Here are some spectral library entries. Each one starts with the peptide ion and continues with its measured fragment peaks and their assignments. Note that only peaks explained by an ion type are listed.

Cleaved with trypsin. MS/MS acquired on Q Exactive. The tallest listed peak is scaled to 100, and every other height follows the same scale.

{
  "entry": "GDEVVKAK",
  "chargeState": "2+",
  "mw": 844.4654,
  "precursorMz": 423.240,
  "MZ": [129.102, 130.086, 145.061, 147.113, 173.055, 200.140, 201.124, 217.083, 218.150, 228.170, 245.077, 299.208, 302.099, 328.208, 346.244, 401.167, 445.313, 544.382, 673.424],
  "i": [100.0, 11.6, 30.8, 19.4, 45.0, 10.4, 10.0, 10.3, 42.6, 17.0, 11.1, 5.9, 23.4, 22.4, 26.1, 8.1, 47.4, 34.4, 15.0],
  "ion": ["y1-H2O", "y1-NH3", "a2", "y1", "b2", "y2-H2O", "y2-NH3", "DE-CO internal", "y2", "VK internal", "DE internal", "VKA internal", "b3", "y6-H2O++", "y3", "b4", "y4", "y5", "y6"]
}
Estimated probability: 0.99

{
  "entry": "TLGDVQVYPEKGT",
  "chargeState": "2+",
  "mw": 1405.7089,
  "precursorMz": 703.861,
  "MZ": [136.076, 186.124, 187.144, 197.129, 199.108, 215.139, 227.102, 228.134, 233.129, 240.134, 258.145, 261.123, 272.124, 286.140, 305.182, 315.166, 343.162, 355.199, 369.177, 387.186, 390.167, 400.181, 412.220, 434.221, 468.246, 513.265, 518.264, 531.277, 676.327, 694.341, 793.411, 904.446, 1192.587],
  "i": [9.8, 4.2, 100.0, 3.9, 9.8, 23.0, 25.9, 14.9, 6.1, 11.8, 4.2, 7.0, 7.2, 9.1, 27.1, 3.7, 6.8, 30.7, 4.9, 11.6, 5.0, 5.7, 8.3, 3.6, 6.3, 6.6, 10.3, 46.7, 3.8, 19.1, 3.8, 4.0, 4.9],
  "ion": ["imm(Y)", "KG internal", "a2", "b2-H2O", "PE-CO internal", "b2", "PE internal", "VQ internal", "YP-CO internal", "EK-H2O internal", "EK internal", "YP internal", "GDV internal", "LGD internal", "y3", "EKG internal", "DVQ internal", "PEK internal", "b4-H2O", "b4", "YPE internal", "GDVQ internal", "PEKG internal", "y4", "b5-H2O", "y5-H2O", "YPEK internal", "y5", "y6-H2O", "y6", "y7", "y8-NH3", "y11"]
}
Estimated probability: 0.99

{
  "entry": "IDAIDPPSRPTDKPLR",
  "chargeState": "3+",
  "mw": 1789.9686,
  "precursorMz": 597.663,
  "MZ": [157.134, 159.076, 175.119, 185.092, 185.128, 187.071, 195.113, 201.123, 226.155, 229.118, 282.144, 300.155, 368.233, 385.254, 415.182, 438.248, 496.329, 513.351, 575.325, 583.834, 623.359, 623.851, 632.362, 781.942, 782.438, 826.479, 839.446],
  "i": [8.9, 3.2, 17.0, 2.1, 4.3, 3.9, 2.2, 15.9, 3.8, 45.8, 2.1, 24.3, 2.4, 5.5, 2.1, 4.4, 2.1, 50.7, 2.5, 6.4, 5.4, 16.0, 100.0, 2.1, 2.6, 5.9, 2.5],
  "ion": ["AI-CO internal", "DA-CO internal", "y1", "PS internal", "AI internal", "DA internal", "PP internal", "a2", "KP internal", "b2", "b3-H2O", "b3", "y3-NH3", "y3", "DAID internal", "PPSR internal", "y4-NH3", "y4", "y10-NH3++", "y10++", "y11-H2O++", "y11-NH3++", "y11++", "y14++", "y14++ 13C", "y7", "y15++"]
}
Estimated probability: 0.99